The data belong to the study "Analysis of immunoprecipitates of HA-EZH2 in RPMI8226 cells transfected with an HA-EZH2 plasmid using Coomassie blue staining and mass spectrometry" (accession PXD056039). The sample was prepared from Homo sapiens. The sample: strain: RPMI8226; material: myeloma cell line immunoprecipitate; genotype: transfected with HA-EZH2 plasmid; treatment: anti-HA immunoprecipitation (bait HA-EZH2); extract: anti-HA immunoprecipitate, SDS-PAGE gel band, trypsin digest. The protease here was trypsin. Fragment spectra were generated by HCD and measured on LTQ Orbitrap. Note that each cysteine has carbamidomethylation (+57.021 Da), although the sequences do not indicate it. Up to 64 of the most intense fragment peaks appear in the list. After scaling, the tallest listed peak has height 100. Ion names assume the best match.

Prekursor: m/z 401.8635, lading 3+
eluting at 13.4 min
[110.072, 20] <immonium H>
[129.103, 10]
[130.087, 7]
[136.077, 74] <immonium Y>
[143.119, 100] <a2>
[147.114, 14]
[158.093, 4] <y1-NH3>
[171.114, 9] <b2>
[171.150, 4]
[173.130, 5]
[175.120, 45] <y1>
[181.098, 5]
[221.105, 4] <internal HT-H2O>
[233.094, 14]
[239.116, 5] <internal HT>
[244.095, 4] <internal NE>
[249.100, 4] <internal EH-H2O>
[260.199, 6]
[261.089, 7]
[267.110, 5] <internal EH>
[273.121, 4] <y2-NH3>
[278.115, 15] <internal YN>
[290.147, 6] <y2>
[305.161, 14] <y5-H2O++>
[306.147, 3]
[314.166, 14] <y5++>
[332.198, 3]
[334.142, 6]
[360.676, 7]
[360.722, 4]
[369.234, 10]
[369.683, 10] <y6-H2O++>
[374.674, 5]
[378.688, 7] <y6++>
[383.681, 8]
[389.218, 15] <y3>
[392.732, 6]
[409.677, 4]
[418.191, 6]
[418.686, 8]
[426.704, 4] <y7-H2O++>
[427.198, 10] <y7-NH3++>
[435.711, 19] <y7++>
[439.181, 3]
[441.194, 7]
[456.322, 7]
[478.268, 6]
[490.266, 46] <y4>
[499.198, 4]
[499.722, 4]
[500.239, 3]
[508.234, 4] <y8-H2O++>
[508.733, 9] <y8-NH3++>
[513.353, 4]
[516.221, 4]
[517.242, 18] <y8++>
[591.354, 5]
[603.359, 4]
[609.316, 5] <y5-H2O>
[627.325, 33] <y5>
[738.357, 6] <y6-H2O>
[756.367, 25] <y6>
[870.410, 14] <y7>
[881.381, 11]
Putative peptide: GLYNEHTVDR
Est. probability: 0.99
PTMs: none
Protein: RNA demethylase ALKBH5 (ALKBH5, Q6P6C2)
Protein's organism: Homo sapiens
Measured neutral mass: 1202.569 Da
Stretches of unproven order: G1-L2